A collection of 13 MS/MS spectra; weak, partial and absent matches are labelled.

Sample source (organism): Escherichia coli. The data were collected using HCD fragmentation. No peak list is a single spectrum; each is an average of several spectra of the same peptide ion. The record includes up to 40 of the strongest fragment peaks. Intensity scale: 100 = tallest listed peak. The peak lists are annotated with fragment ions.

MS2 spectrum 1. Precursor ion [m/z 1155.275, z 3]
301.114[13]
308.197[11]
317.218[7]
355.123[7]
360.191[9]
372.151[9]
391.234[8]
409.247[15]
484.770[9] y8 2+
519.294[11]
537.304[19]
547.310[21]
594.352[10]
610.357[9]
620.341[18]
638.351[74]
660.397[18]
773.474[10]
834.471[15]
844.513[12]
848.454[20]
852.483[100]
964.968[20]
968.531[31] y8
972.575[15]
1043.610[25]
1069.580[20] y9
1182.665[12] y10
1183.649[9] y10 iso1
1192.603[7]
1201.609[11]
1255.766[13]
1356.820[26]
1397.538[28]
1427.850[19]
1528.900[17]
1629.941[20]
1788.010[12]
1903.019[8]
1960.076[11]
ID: VLDGSGKPLDGLPFPDTTETGALITPPFNPLQR
Est. probability: 60%

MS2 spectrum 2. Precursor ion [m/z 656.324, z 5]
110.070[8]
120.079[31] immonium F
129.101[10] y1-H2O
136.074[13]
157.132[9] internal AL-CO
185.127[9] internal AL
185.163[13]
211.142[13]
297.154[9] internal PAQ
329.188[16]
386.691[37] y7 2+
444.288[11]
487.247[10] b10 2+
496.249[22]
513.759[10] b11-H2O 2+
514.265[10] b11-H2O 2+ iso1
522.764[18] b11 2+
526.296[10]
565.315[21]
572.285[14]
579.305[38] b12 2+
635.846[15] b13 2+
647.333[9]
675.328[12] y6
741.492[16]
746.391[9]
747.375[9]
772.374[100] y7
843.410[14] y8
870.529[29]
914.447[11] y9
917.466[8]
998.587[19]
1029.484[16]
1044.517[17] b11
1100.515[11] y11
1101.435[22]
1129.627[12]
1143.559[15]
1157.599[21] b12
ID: VSVGDKTQTGALIMIFDSADGAADAAPAQAEEK
Est. probability: 90%
Theoretical neutral mass: 3276.5820 Da; From protein: Dihydrolipoyllysine-residue acetyltransferase component of pyruvate dehydrogenase complex (aceF, P06959); Position in protein: 59-91; Protein's organism: Escherichia coli

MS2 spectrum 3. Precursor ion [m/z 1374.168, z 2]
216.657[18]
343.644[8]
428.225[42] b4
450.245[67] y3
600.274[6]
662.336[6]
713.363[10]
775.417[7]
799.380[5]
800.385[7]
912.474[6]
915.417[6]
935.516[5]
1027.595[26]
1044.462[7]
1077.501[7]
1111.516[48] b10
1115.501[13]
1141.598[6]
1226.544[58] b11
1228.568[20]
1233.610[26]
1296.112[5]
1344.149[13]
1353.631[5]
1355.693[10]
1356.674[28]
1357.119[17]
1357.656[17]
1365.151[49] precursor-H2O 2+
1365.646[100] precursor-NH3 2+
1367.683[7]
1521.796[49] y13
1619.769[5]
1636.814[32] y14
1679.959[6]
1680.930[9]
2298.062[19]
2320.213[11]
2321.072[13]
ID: VRGDYGGYKDDSGVHHLNVLDFQR
Est. probability: 60%

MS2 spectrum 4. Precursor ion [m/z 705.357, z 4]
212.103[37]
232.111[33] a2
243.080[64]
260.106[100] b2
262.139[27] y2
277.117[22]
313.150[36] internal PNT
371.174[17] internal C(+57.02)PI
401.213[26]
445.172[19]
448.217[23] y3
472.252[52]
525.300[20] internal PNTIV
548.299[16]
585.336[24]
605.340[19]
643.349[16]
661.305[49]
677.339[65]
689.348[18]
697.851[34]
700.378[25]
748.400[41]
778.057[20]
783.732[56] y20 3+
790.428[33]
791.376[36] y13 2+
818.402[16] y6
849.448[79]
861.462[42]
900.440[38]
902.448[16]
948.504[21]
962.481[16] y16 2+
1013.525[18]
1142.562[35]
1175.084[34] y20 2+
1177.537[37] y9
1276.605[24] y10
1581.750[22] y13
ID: VC(+57.02)PIPNTIVKDPAHVETEEQLWDK
Est. probability: 90%
Theoretical neutral mass: 2817.4007 Da; From protein: Ferredoxin YfhL (yfhL, P52102); Position in protein: 53-76; Protein's organism: Escherichia coli

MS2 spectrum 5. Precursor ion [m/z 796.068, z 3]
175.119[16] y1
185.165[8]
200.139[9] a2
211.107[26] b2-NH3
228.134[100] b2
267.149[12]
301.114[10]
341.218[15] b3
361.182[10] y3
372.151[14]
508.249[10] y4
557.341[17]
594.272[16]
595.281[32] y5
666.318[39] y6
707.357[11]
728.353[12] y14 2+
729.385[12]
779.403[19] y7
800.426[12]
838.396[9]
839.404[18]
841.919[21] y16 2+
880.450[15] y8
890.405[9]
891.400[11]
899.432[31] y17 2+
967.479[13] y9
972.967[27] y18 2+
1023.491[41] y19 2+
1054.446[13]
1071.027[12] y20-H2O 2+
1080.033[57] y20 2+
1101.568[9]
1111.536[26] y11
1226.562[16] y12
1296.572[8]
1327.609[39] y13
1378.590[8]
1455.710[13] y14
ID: VQLTFN(+0.98)NLKTDGSSTLASFGER
Est. probability: 90%
Alternative assignments: VQLTFNN(+0.98)LKTDGSSTLASFGER [5%]
Too few site-determining ions to place the modification firmly.
Theoretical neutral mass: 2385.1812 Da; From protein: Protein YdgA (ydgA, P77804); Position in protein: 210-231; Protein's organism: Escherichia coli

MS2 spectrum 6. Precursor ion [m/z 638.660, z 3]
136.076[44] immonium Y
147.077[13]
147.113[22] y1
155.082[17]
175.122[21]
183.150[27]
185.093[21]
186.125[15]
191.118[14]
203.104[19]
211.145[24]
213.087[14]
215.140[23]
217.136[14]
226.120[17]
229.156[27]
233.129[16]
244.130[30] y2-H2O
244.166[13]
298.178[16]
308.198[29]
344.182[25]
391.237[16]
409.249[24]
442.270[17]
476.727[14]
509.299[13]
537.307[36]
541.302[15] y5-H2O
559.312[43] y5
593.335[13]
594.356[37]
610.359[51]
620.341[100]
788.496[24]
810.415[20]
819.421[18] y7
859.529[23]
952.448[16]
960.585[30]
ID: VSYFAQQLGTPYPISDK
Est. probability: 60%

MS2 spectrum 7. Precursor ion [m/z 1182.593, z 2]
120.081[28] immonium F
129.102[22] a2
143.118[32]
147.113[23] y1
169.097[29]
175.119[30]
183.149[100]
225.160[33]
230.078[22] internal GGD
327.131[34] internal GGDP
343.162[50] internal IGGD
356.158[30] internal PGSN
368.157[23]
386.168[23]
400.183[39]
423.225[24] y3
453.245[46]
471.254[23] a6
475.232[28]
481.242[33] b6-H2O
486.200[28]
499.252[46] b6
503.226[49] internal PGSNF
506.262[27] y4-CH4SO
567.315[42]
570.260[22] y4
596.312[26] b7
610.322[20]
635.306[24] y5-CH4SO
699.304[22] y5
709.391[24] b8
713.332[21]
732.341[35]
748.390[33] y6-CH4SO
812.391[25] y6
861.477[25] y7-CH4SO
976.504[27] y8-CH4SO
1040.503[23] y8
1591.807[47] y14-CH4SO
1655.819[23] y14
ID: VGIGGDPIPGSNFIDILEM(+15.99)FEK
Est. probability: 90%
Theoretical neutral mass: 2363.1719 Da; From protein: Succinate--CoA ligase [ADP-forming] subunit alpha (sucD, P0AGE9); Position in protein: 176-197; Protein's organism: Escherichia coli

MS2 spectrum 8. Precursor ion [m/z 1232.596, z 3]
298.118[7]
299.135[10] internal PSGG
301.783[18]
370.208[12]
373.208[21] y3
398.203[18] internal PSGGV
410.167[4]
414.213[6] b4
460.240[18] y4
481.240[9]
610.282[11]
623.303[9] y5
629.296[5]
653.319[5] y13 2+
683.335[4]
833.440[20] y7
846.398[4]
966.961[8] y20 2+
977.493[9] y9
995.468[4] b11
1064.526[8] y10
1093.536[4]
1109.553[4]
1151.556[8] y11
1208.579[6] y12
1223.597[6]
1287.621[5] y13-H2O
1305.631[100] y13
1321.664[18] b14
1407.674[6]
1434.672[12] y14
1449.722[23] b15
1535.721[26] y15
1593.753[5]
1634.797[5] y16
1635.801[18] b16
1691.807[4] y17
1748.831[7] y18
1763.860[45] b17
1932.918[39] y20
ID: VAWGGGAGTTHLNVQWQPSGGVTEPGSSGSPIYSPEK
Est. probability: 99%
Theoretical neutral mass: 3694.7652 Da

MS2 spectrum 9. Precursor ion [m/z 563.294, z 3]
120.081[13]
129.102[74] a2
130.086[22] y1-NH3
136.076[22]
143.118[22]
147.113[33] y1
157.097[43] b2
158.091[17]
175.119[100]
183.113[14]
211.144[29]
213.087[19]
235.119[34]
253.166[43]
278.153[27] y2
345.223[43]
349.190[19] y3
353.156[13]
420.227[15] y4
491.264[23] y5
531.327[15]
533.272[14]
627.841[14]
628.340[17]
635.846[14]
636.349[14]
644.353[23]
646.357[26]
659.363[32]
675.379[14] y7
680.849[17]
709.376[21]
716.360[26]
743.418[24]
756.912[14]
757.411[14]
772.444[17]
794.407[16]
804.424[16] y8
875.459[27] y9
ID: VGVAGGEN(+0.98)KAEAIAAAMK
Est. probability: 99%
Theoretical neutral mass: 1686.8611 Da; From protein: Transcriptional regulator LsrR (lsrR, P76141); Position in protein: 280-297; Protein's organism: Escherichia coli

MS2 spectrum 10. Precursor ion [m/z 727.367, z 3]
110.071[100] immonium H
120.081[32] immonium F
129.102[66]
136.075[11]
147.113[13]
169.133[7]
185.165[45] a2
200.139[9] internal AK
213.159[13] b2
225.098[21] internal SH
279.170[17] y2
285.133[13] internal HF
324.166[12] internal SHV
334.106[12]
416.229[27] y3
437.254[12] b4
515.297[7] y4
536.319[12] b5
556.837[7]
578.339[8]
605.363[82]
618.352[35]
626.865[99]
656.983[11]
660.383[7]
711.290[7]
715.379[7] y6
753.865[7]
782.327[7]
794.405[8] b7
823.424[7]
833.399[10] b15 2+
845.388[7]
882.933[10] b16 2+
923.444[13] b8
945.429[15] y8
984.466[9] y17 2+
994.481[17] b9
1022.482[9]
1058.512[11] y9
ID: VISHVEEEAKIDDAEVHFL
Est. probability: 99%
Theoretical neutral mass: 2179.0797 Da; From protein: Universal stress protein F (uspF, P37903); Position in protein: 20-38; Protein's organism: Escherichia coli

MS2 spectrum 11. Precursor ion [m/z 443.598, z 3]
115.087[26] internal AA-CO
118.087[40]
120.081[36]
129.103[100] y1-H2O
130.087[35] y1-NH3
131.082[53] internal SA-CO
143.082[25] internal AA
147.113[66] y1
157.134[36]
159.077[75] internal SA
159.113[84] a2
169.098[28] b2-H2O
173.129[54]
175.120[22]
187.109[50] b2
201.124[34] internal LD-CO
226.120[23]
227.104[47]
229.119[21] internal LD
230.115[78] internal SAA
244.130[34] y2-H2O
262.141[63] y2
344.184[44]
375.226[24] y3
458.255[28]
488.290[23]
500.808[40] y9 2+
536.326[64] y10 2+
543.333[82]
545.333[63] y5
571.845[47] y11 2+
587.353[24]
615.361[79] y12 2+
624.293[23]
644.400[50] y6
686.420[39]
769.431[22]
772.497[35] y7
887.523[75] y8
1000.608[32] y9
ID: VSAALDKVGLLDK
Est. probability: 99%
Theoretical neutral mass: 1327.7711 Da; From protein: Cell division ATP-binding protein FtsE (ftsE, P0A9R7); Position in protein: 118-130; Protein's organism: Escherichia coli

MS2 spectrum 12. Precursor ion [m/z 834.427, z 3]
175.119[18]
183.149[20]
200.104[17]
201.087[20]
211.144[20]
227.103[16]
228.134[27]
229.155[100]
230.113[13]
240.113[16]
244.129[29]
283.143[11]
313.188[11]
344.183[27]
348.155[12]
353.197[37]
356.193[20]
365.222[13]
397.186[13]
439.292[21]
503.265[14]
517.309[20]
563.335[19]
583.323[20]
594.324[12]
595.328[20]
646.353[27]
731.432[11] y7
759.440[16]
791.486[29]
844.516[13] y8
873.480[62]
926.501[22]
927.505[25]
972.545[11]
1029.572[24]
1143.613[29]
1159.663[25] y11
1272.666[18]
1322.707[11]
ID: VMN(+0.98)MQVKAEFYSEVLTIVVDGK
Est. probability: 60%

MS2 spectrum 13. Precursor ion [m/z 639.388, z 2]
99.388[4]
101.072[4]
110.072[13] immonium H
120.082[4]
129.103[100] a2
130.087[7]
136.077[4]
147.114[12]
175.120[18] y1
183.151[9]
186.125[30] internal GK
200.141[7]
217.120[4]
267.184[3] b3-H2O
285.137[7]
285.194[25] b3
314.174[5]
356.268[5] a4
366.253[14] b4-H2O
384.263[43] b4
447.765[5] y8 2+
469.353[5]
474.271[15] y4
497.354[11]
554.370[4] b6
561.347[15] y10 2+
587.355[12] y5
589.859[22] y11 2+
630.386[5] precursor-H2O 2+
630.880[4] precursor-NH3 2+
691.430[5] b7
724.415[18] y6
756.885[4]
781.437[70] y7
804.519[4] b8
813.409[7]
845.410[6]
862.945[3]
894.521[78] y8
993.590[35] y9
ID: VGKVLGHLGLER
Est. probability: 99%
Theoretical neutral mass: 1276.7616 Da; From protein: Large ribosomal subunit assembly factor BipA (bipA, P0DTT0); Position in protein: 251-262; Protein's organism: Escherichia coli